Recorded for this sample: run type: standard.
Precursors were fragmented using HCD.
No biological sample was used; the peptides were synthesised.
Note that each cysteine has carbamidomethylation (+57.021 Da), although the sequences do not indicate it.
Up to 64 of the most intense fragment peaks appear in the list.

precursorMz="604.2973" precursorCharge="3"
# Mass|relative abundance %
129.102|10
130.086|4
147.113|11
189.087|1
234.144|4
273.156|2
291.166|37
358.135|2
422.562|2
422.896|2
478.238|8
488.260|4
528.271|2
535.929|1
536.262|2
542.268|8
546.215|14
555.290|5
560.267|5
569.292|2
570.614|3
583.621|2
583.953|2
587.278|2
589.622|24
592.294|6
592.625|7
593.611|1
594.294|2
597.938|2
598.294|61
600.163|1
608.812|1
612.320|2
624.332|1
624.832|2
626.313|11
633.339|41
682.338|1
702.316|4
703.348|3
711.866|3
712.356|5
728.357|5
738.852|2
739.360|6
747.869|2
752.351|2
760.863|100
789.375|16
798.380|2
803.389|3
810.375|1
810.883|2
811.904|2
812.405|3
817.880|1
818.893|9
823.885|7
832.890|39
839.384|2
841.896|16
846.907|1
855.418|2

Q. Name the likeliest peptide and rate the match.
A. TSQNDRPRQPAPGDGSK - almost certain

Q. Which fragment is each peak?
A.
147.113 y1
234.144 y2
291.166 y3
560.267 y6
728.357 y8
555.290 y11++
633.339 y12++
747.869 y14++
811.904 y15++
855.418 y16++
570.614 y16+++
189.087 b2
546.215 b5
702.316 b6
478.238 b8++
542.268 b9++
626.313 b11++
703.348 b13++
760.863 b14++
789.375 b15++
832.890 b16++
129.102 y1-H2O
130.086 y1-NH3
273.156 y3-H2O
839.384 y9-NH3
624.332 y12-H2O++
624.832 y12-NH3++
682.338 y13-NH3++
739.360 y14-NH3++
803.389 y15-NH3++
846.907 y16-NH3++
752.351 b14-NH3++
823.885 b16-H2O++
598.294 prec-H2O+++
358.135 int. QND
812.405 y15++ 13C